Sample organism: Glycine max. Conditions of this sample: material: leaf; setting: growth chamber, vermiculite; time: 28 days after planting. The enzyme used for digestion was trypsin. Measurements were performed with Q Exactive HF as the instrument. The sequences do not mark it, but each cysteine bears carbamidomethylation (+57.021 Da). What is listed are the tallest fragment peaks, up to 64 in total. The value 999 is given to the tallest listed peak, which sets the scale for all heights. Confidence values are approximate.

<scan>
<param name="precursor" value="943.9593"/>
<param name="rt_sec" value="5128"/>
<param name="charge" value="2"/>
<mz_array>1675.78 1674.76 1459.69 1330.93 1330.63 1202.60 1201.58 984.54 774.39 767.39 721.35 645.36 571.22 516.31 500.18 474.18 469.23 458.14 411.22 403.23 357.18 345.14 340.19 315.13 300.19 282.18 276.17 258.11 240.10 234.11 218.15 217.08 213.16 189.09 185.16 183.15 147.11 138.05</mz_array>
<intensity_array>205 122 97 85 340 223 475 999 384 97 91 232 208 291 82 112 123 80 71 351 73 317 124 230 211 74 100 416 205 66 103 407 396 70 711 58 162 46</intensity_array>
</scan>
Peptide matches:
1) VISEQEGCPIEELNAAK: near certain, 99%
Modified residues: only the fixed ones
Elemental formula: C79H131N21O30S
Monoisotopic mass: 1885.9091 Da
Precursor error: -2.7 ppm
Bond coverage: 10 of 16
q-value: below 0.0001
Annotated peaks:
147.11	y(1)+
185.16	a(2)+
189.09	int. SE-CO
213.16	b(2)+
217.08	int. SE
218.15	y(2)+
240.10	int. EQ-H2O
258.11	int. EQ
282.18	b(3)-H2O+
300.19	b(3)+
315.13	int. QEG
340.19	int. PIE
345.14	int. SEQ
357.18	int. ELN
403.23	y(4)+
411.22	b(4)-H2O+
469.23	int. PIEE
474.18	int. SEQE
516.31	y(5)+
645.36	y(6)+
984.54	y(9)+
1201.58	y(11)+
1330.63	y(12)+
1674.76	y(15)+